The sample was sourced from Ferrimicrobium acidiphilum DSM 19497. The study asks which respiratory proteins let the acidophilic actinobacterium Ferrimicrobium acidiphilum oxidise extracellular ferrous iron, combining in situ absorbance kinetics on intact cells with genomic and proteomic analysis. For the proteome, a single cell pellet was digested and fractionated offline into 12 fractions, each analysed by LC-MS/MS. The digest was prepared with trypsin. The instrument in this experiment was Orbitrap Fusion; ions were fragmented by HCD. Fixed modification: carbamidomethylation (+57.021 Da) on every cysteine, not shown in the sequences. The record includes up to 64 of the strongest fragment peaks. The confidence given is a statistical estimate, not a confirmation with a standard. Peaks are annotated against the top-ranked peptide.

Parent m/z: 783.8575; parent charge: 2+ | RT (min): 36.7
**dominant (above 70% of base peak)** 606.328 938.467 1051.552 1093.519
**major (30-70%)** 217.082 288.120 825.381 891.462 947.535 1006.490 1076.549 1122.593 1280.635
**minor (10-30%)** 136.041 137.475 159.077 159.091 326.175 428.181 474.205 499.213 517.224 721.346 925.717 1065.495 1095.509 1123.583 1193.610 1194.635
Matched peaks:
606.33 → y5+
721.35 → y6+ +D
891.46 → y8+ +GL
1006.49 → y9+ +D
1093.52 → y10+ +S
217.08 → b2+ +TD
288.12 → b3+ +A
474.21 → b4+ +W
326.18 → internal-LDP
159.09 → imm W
Top candidate: TDAWSDGLDPFQSK
Match probability: 0.99
Other possibilities: -
Theoretical neutral mass: 1565.6998 Da; Error: +0.4 ppm; Explained intensity: 41%; Cleavages seen: 7 of 13; Source protein: Peptidase M20 dimerisation domain-containing protein (FEAC_27960, A0A0D8FQP2); Order taken from the database: T1-D2, G7-L8, P10-K14